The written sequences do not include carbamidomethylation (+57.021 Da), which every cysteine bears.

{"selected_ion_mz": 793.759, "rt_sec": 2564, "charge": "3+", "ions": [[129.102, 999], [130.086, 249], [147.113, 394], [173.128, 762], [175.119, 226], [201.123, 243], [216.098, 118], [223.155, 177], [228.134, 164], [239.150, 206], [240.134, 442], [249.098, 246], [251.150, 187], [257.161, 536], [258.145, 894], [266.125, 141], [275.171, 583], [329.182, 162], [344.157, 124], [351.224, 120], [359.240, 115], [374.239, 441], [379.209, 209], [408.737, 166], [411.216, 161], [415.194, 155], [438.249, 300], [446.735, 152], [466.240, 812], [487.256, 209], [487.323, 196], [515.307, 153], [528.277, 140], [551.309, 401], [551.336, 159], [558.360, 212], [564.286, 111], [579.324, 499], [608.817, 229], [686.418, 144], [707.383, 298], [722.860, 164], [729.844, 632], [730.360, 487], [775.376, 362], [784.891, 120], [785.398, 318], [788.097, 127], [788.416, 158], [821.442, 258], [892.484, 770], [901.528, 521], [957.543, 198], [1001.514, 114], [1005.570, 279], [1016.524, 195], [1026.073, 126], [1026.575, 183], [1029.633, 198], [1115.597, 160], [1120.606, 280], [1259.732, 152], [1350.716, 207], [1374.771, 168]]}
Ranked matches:
#1 SIQHIQNAIDTEKSQQALVQK (confidence 99%)
PTMs: none | Formula: C101H171N31O35 | Calculated monoisotopic mass: 2378.2554 Da | Intensity explained: 47% | Cleavages seen: 14 of 20 | From protein: ATP synthase peripheral stalk subunit b, mitochondrial (ATP5PB, P24539) | Position in protein: 142-162
Fragment matches: y1 at 147.113 | y2 at 275.171 | y3 at 374.239 | y4 at 487.323 | y5 at 558.360 | y6 at 686.418 | y9++ at 515.307 | b2 at 201.123 | b3 at 329.182 | b4 at 466.240 | b5 at 579.324 | b6 at 707.383 | b7++ at 411.216 | b8++ at 446.735 | y1-H2O at 129.102 | y1-NH3 at 130.086 | y2-H2O at 257.161 | y2-NH3 at 258.145 | a2 at 173.128 | a4 at 438.249 | int SQQ at 344.157 | int IQH at 379.209 | int SQQA at 415.194

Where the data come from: The sample was taken from Homo sapiens. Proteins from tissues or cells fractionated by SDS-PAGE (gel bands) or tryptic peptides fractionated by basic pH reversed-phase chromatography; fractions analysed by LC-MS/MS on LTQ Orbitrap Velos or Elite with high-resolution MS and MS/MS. Sample conditions: clinical group: histologically normal; time: fetal; material: gut; extract: basic reversed-phase peptide fractionation; method: basic reversed-phase fractionation, LTQ Orbitrap Elite; fraction: 11. Fragmentation was carried out by HCD.